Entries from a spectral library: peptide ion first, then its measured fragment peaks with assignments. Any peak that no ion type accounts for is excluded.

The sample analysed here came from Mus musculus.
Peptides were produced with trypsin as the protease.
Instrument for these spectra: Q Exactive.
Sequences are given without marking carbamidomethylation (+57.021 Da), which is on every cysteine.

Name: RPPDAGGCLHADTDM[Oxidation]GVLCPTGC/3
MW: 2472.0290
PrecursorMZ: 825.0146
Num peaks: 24
110.072 24 Imm-H
133.043 32 Imm-C(cam)
171.113 26 int. PT-CO
179.048 55 y(1)
199.107 22 int. PT
236.069 67 y(2)
238.118 16 int. PTG-H2O
256.128 11 int. PTG
337.116 17 y(3)
359.137 12 int. CPT
434.170 100 y(4)
466.238 23 b(4)
531.252 19 b(10)^2
566.768 9 b(11)^2
594.198 13 y(5)
624.281 17 b(12)^2
723.315 10 b(14)-H2O^2
732.318 31 b(14)^2
834.348 54 b(16)^2
883.878 23 b(17)^2
896.440 18 a(9)
924.435 18 b(9)
940.422 12 b(18)^2
1061.489 15 b(10)
Estimated confidence: 99%

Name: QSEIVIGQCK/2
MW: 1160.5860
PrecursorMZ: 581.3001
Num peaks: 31
101.071 40 a(1)
102.055 44 Imm-E
129.102 32 y(1)-H2O
130.086 17 y(1)-NH3
133.043 21 Imm-C(cam)
147.113 24 y(1)
185.165 17 int. IV-CO
186.087 15 int. GQ
188.103 18 a(2)
198.087 38 b(2)-H2O
199.071 20 b(2)-NH3
213.159 13 int. IV
216.098 19 b(2)
243.133 13 int. EI
289.132 15 y(2)-H2O
299.171 16 int. IGQ
307.143 100 y(2)
327.129 41 b(3)-H2O
328.113 30 b(3)-NH3
345.139 19 b(3)
417.191 13 y(3)-H2O
418.173 17 y(3)-NH3
440.213 31 b(4)-H2O
441.194 20 b(4)-NH3
475.197 17 y(4)-NH3
492.223 89 y(4)
539.283 22 b(5)-H2O
572.295 14 prec-H2O^2
605.307 67 y(5)
704.374 45 y(6)
817.457 14 y(7)
Estimated confidence: 99%